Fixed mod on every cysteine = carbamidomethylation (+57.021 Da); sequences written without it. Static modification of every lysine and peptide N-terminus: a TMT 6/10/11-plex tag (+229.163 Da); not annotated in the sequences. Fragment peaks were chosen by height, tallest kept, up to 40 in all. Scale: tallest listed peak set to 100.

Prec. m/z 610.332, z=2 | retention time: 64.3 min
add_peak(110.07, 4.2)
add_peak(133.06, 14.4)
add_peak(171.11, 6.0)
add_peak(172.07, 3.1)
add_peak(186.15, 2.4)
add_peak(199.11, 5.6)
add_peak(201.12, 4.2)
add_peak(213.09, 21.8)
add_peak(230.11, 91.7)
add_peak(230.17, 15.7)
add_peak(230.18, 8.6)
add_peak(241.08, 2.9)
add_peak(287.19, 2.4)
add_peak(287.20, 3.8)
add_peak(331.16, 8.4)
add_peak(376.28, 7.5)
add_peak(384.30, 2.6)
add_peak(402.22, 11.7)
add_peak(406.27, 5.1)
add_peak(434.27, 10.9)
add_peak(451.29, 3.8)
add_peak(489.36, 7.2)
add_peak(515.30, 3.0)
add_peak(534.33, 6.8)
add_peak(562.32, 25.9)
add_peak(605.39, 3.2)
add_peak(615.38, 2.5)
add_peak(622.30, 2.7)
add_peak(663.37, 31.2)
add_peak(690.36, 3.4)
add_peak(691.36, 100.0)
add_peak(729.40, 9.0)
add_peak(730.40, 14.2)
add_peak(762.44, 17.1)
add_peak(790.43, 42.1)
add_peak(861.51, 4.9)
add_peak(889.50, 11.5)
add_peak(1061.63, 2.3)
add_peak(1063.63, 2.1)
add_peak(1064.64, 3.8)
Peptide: GFQEVVTPN
Estimated probability: 99%
Lower-ranked matches: none close
Modified residues: only the fixed ones
Elemental formula: C52[13C]4H87N12[15N]O17
Calculated mass: 1218.6447 Da
Protein match: Threonine--tRNA ligase 1, cytoplasmic (TARS1, P26639)
Protein positions: 368-376
Species: Homo sapiens
Measured neutral mass: 1218.649 Da
Termini: one end was not made by the enzyme
Marked peaks: 133.06 (y1), 171.11 (internal TP-CO), 199.11 (internal TP), 201.12 (internal VT), 213.09 (y2-NH3), 230.11 (y2), 230.17 (cleaved tag), 287.19 (b1), 331.16 (y3), 406.27 (a2), 434.27 (b2), 534.33 (a3), 562.32 (b3), 663.37 (a4), 691.36 (b4), 762.44 (a5), 790.43 (b5), 861.51 (a6), 889.50 (b6)

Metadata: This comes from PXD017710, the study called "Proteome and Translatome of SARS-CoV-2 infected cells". The sample material stems from Homo sapiens. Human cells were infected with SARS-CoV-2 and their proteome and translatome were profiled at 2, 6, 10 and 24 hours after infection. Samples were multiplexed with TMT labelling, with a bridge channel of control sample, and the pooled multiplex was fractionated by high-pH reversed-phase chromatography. Digestion enzyme: trypsin. Acquired on Q Exactive HF with HCD.